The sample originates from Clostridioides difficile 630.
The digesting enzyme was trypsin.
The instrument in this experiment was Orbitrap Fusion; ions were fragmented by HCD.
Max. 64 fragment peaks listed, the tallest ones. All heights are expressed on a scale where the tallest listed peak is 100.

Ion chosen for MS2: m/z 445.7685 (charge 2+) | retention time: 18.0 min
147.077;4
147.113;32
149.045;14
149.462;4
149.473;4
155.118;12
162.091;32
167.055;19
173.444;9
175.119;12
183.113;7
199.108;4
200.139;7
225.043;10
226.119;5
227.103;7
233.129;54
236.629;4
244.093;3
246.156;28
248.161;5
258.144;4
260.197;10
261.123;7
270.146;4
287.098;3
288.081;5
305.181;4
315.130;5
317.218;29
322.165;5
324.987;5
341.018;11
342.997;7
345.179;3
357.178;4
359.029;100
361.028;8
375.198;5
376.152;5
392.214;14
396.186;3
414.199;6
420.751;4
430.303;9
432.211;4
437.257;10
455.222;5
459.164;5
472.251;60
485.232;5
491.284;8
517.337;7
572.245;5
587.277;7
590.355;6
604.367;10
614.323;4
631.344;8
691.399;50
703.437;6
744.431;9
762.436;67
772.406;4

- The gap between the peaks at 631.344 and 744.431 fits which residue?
  gap=113.087; residue=leucine or isoleucine (L/I); residue mass=113.084

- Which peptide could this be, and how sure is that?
  KASSSLGLK
Certainty: 99%

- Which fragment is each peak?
  y1 = 147.113; b2-17 = 183.113; b2 = 200.139; internal SLG = 258.144; y2 = 260.197; b3-17 = 270.146; y3 = 317.218; internal SSLG = 345.179; b4-17 = 357.178; y4 = 430.303; precursor-17^2 = 437.257; y5 = 517.337; y6 = 604.367; b7 = 631.344; y7 = 691.399; b8 = 744.431; y8 = 762.436

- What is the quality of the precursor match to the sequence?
  -0.9 ppm, based on a calculated m/z of 445.7689.

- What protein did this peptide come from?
  Endonuclease MutS2 (mutS2, Q189Q3), residues 21 to 29.

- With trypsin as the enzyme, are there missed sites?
  Cleavage did not occur after K1; the total is 1.